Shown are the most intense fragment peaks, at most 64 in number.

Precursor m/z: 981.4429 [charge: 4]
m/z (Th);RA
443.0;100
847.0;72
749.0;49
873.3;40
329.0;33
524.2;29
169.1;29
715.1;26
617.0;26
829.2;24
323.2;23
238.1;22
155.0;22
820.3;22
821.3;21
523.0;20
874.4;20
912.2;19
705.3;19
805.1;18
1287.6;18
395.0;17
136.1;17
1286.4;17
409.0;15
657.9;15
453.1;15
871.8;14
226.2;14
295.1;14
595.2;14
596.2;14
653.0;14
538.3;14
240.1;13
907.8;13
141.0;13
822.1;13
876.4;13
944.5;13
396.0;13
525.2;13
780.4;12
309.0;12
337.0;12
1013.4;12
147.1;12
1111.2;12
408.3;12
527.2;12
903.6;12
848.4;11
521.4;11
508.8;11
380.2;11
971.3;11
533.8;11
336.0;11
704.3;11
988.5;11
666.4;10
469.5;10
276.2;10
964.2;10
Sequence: no reliable match

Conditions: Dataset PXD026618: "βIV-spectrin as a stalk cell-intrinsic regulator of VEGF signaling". Sample from Mus musculus. Sample conditions: material: endothelial cells; extract: phosphopeptide enrichment, TiO2. Mass spectrometer: Orbitrap Fusion Lumos. Expect fragment mass errors of up to 0.5 m/z.